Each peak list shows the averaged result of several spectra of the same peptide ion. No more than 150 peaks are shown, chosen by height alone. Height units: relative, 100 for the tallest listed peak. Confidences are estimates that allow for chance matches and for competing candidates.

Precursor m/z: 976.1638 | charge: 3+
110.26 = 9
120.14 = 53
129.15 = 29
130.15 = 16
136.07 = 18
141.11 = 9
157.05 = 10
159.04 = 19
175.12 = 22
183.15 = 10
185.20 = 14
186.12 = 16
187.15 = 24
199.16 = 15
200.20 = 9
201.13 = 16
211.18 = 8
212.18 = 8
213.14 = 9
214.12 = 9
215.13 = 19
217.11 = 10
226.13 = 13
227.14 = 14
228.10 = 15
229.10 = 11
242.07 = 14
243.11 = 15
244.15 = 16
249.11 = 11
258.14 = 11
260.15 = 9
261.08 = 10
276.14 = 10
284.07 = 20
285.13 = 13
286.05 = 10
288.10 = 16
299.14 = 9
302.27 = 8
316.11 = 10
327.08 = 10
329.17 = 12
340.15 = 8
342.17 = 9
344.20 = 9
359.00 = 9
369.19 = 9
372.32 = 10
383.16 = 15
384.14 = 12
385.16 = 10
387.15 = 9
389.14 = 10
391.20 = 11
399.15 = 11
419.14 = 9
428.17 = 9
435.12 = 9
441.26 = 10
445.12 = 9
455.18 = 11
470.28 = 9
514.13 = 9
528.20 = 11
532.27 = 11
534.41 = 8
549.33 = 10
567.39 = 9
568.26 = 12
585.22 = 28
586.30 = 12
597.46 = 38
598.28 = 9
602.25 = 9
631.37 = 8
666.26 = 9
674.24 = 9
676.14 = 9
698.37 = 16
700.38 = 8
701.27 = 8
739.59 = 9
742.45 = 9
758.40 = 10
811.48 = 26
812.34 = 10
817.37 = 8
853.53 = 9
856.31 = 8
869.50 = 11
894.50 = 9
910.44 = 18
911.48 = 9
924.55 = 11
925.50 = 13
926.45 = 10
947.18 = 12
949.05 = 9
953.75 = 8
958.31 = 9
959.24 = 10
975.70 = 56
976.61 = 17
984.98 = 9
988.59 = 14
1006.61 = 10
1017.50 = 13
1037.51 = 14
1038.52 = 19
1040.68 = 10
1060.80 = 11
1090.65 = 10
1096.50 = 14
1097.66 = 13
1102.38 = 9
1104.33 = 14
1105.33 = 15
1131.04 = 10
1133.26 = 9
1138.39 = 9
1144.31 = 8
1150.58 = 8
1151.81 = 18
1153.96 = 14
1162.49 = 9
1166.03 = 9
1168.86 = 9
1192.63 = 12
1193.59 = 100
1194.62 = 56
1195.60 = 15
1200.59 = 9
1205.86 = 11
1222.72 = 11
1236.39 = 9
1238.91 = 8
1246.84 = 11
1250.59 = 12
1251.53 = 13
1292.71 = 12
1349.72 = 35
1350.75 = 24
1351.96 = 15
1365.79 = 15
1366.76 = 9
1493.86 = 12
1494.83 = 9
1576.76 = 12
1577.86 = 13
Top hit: GGAFTGEVSAEMLVN(deam)LGVPWVILGHSER (prob. 99%)
Backbone bonds with an ion: 14 of 27
Species: Zea mays
Fragment assignments:
ion	m/z
imm(F)	120.14
imm(W)	159.04
y1+	175.12
b3+	186.12
y3+	391.20
y4+	528.20
y5-NH3+	568.26
y5+	585.22
y5+ 13C	586.30
y16+++ or y10++	597.46
b7-H2O+	602.25
y6+	698.37
y7+	811.48
y7+ 13C	812.34
y8+	910.44
y8+ 13C	911.48
y9+	1096.50
y10+	1193.59
y10+ 13C	1194.62
b13+	1250.59
y11+	1292.71
y12+	1349.72
y12+ 13C	1350.75
y14+	1577.86

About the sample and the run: Derived from Zea mays. Note that fragmentation was by HCD. Expect fragment mass errors of up to 0.5 m/z.